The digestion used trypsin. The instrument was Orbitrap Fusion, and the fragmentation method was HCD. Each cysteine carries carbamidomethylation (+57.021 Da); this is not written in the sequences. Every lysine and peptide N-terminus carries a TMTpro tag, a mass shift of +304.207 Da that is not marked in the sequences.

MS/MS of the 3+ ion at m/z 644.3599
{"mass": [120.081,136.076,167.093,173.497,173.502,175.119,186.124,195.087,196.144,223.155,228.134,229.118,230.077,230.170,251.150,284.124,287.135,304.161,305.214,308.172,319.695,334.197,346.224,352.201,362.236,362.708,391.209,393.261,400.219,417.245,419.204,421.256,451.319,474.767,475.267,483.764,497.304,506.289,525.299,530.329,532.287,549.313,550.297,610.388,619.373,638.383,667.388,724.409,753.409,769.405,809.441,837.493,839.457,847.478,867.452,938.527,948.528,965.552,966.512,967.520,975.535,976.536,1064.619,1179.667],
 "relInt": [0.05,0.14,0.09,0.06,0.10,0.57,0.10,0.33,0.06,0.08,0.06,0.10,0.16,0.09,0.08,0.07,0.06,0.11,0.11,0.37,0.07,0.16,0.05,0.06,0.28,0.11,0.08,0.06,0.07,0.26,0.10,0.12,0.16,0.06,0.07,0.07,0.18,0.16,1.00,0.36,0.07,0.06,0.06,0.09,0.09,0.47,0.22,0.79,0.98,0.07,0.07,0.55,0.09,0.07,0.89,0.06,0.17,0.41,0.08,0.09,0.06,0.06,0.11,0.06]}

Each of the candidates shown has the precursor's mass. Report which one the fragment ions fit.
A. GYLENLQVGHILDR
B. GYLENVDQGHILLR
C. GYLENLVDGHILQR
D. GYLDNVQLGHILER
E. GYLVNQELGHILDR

The answer is D. b and y ions matched to peaks: 4 for A, 4 for B, 4 for C, 17 for D and 4 for E.

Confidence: 99%
Fragment matches: 136.08 = Imm-Y; 167.09 = int. GH-CO; 175.12 = y1; 195.09 = int. GH; 223.16 = int. HI-CO; 228.13 = int. VQ; 229.12 = int. LD; 230.08 = int. DN; 251.15 = int. HI; 287.14 = y2-NH3; 304.16 = y2; 305.21 = whole tag; 308.17 = int. LGH; 334.20 = y5²⁺; 362.24 = b1; 362.71 = y6²⁺; 400.22 = y3-NH3; 417.25 = y3; 421.26 = int. LGHI; 474.77 = y8-NH3²⁺; 475.27 = y8-NH3²⁺+i; 497.30 = a2; 525.30 = b2; 530.33 = y4; 610.39 = a3; 638.38 = b3; 667.39 = y5; 724.41 = y6; 753.41 = b4; 837.49 = y7; 839.46 = a5; 867.45 = b5; 938.53 = a6; 965.55 = y8; 966.51 = b6; 967.52 = b6+i; 1064.62 = y9